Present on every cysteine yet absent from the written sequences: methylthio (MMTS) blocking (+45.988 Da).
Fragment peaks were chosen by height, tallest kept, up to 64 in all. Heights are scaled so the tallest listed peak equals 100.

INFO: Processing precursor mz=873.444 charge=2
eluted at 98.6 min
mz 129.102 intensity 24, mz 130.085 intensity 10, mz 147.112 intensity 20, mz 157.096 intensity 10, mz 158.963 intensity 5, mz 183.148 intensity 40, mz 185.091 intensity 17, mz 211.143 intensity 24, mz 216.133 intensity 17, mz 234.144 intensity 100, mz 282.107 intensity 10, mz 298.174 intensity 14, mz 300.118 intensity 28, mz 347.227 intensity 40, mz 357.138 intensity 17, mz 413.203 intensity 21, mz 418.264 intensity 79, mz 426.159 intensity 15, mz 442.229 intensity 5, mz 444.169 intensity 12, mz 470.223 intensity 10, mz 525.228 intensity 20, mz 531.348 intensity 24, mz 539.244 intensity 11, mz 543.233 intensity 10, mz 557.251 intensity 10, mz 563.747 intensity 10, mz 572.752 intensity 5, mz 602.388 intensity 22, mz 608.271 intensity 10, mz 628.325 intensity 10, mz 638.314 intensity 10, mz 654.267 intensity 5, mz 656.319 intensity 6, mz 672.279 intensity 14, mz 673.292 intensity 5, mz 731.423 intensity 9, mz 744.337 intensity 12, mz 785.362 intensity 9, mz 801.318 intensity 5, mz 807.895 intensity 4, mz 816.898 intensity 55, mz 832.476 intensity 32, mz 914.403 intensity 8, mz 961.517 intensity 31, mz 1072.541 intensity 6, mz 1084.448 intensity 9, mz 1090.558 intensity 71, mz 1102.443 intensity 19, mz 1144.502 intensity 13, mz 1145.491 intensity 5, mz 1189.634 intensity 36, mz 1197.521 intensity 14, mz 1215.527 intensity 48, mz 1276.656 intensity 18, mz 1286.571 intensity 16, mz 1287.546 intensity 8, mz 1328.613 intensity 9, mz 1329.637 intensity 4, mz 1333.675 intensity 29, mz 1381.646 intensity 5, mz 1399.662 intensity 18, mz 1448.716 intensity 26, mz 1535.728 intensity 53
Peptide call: LPSDGSVEETEAIAISK
Reliability: very high
Other possibilities: -
Mods: none; Monoisotopic mass: 1744.8731 Da; Intensity explained: 86%; Backbone bonds with an ion: 16 of 16; From protein: Arrestin-related trafficking adapter 6 (ALY1, P36117); Protein's organism: Saccharomyces cerevisiae; Precursor neutral mass: 1744.873 Da; Residues the ladder does not order: none
Ions assigned:
  129.102 y1-H2O
  130.085 y1-NH3
  147.112 y1
  157.096 internal PS-CO
  183.148 a2
  185.091 internal PS
  211.143 b2
  216.133 y2-H2O
  234.144 y2
  282.107 internal PSD-H2O
  298.174 b3
  300.118 internal PSD
  347.227 y3
  357.138 internal PSDG
  413.203 b4
  418.264 y4
  442.229 a5
  444.169 internal PSDGS
  470.223 b5
  531.348 y5
  539.244 b6-H2O
  557.251 b6
  602.388 y6
  628.325 a7
  638.314 b7-H2O
  656.319 b7
  731.423 y7
  785.362 b8
  807.895 y16-H2O++
  816.898 y16++
  832.476 y8
  914.403 b9
  961.517 y9
  1072.541 y10-H2O
  1090.558 y10
  1144.502 b11
  1189.634 y11
  1197.521 b12-H2O
  1215.527 b12
  1276.656 y12
  1328.613 b13
  1333.675 y13
  1381.646 b14-H2O
  1399.662 b14
  1448.716 y14
  1535.728 y15

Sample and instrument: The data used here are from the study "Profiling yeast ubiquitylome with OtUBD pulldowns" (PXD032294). The sample was obtained from Saccharomyces cerevisiae. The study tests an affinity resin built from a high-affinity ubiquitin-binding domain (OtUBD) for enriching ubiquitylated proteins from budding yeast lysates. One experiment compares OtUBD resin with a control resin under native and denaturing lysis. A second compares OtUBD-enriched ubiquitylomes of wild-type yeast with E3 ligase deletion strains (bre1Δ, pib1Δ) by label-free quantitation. Experimental condition: material: whole cell lysate, affinity pulldown eluate; medium: YPD; time: mid-exponential phase. The protein sample was treated with trypsin for digestion. The mass spectrometer used for acquisition was Q Exactive.